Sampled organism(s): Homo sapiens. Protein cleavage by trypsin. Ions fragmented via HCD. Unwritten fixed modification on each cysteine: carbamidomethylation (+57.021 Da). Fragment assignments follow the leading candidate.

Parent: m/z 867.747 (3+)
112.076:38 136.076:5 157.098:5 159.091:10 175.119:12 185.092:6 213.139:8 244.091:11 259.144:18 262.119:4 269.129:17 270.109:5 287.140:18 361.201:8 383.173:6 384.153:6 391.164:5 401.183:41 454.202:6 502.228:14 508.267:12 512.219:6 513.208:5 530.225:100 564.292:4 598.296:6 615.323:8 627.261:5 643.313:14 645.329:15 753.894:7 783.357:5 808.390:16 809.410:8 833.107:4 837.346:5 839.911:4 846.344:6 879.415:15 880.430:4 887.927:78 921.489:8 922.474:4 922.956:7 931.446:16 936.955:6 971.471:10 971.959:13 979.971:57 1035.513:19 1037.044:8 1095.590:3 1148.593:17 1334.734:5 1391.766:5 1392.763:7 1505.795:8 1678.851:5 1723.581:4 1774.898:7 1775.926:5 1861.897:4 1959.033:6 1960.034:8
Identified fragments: 112.08 -> a1, 136.08 -> imm. Y, 157.10 -> internal-PS-28, 159.09 -> imm. W, 175.12 -> y1, 185.09 -> internal-PS, 244.09 -> internal-NE, 259.14 -> a2, 262.12 -> internal-FN, 269.13 -> b2-18, 270.11 -> internal-PGD, 287.14 -> b2, 361.20 -> y2, 383.17 -> b3-18, 384.15 -> b3-17, 391.16 -> internal-FNE, 401.18 -> b3, 502.23 -> a4, 508.27 -> y3, 512.22 -> b4-18, 530.23 -> b4, 643.31 -> b5, 645.33 -> y4, 808.39 -> y5, 879.42 -> y14-17(2+), 887.93 -> y14(2+), 931.45 -> y15(2+), 979.97 -> y16(2+), 1035.51 -> y7, 1148.59 -> y8, 1861.90 -> y15
Hits: {"[Acetyl]-PFNEIPSPGDNGWLNLYHFWR": "almost certain, 99%"}
Mods: acetylation on the N-terminus; Molecular formula: C124H165N31O32; Calculated monoisotopic mass: 2600.2237 Da; Intensity explained: 75%; Neutral mass: 2600.219 Da; Order not fixed by the main ion series: P1-F2, P8-W13, N15-L16